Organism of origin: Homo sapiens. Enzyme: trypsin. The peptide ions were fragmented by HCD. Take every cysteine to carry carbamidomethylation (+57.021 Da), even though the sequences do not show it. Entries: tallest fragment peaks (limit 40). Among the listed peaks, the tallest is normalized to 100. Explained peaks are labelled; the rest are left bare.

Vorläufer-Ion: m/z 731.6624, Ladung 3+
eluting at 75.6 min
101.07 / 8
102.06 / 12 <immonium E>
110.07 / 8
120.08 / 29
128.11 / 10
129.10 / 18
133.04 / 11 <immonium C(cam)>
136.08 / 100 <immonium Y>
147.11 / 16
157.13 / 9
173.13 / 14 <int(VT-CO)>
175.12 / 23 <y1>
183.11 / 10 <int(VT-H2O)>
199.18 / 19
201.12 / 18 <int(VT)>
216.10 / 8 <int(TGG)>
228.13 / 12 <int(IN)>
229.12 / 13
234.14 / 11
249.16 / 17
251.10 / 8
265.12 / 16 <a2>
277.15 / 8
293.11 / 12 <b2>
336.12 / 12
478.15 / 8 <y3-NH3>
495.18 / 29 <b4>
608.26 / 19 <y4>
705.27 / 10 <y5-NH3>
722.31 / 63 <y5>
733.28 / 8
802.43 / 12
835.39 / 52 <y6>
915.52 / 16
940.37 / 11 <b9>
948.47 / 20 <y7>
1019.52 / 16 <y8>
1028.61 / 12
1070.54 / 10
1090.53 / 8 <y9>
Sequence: YESDMVTGGYAALINLCCR
Probability: 0.99
Modified residues: only the fixed ones | Calculated mass: 2191.9700 Da | Cleavages seen: 10 of 18 | Source protein: Leucine-rich PPR motif-containing protein, mitochondrial (LRPPRC, P42704) | Organism: Homo sapiens | Measured neutral mass: 2191.965 Da | Residues the ladder does not order: Y1-E2, S3-D4, M5-G9, L16-C18